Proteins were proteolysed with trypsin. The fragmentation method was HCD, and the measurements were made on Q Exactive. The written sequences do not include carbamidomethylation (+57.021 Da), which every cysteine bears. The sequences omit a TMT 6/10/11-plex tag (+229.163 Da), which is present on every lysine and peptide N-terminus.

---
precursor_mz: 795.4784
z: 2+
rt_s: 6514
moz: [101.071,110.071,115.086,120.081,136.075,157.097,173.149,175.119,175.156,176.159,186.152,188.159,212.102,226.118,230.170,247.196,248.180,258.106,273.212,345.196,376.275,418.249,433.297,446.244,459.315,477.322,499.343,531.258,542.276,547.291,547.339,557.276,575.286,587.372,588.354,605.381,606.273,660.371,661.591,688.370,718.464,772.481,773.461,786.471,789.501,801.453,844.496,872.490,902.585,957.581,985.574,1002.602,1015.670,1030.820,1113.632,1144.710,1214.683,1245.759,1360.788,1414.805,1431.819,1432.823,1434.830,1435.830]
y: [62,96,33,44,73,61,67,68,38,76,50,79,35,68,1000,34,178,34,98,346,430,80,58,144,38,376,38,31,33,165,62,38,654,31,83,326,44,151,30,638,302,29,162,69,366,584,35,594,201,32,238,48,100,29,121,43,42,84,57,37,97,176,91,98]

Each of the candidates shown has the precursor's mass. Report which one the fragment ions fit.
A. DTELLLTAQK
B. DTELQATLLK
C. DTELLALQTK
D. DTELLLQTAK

C
Totals of matched b and y ions: 12 for A, 10 for B, 18 for C and 12 for D.

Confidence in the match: 99%
Fragment ions: 376.28 (y1), 477.32 (y2), 605.38 (y3), 718.46 (y4), 789.50 (y5), 902.59 (y6), 1015.67 (y7), 1144.71 (y8), 1245.76 (y9), 345.20 (b1), 446.24 (b2), 575.29 (b3), 688.37 (b4), 801.45 (b5), 872.49 (b6), 985.57 (b7), 1113.63 (b8), 1214.68 (b9), 459.32 (y2-H2O), 587.37 (y3-H2O), 588.35 (y3-NH3), 772.48 (y5-NH3), 557.28 (b3-H2O), 418.25 (a2), 547.29 (a3), 660.37 (a4), 773.46 (a5), 844.50 (a6), 957.58 (a7), 786.47 (prec-H2O++), 101.07 (immonium Q), 230.17 (intact tag)